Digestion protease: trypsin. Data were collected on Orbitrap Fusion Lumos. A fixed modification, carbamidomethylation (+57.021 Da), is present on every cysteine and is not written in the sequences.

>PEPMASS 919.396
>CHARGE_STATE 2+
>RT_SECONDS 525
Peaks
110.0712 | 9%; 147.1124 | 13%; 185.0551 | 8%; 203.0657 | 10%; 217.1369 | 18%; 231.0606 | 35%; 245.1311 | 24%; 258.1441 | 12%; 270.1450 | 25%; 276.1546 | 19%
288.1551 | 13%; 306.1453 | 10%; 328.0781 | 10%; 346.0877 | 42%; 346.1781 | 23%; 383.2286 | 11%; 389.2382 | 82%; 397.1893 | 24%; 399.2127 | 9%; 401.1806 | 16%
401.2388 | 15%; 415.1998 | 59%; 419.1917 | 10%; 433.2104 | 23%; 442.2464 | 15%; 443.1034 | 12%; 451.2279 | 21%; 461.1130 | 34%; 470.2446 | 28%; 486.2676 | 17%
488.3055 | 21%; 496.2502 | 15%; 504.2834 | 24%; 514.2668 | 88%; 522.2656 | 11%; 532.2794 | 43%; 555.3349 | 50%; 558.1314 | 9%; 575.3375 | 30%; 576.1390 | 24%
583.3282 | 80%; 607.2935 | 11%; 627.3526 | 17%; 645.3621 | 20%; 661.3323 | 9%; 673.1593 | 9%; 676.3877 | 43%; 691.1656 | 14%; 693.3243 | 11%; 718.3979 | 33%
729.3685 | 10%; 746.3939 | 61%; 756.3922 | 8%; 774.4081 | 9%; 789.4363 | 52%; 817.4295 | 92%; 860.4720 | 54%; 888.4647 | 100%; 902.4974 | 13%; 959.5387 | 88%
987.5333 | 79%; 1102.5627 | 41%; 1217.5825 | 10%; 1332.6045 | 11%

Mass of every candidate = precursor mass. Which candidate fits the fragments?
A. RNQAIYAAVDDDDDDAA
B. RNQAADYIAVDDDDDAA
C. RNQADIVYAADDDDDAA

A, that is, RNQAIYAAVDDDDDDAA. Matches among the b and y ions: 10 for A, 5 for B and 5 for C.

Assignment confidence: 0.99
Fragment ions:
internal-YAA: 306.1453
internal-DDD: 346.0877
b3+: 399.2127
internal-DDDD: 461.1130
b4+: 470.2446
a5+: 555.3349
b5+: 583.3282
a6+: 718.3979
b6-NH3+: 729.3685
b6+: 746.3939
a7+: 789.4363
b7+: 817.4295
a8+: 860.4720
b8+: 888.4647
a9+: 959.5387
b9+: 987.5333
b10+: 1102.5627
b11+: 1217.5825
b12+: 1332.6045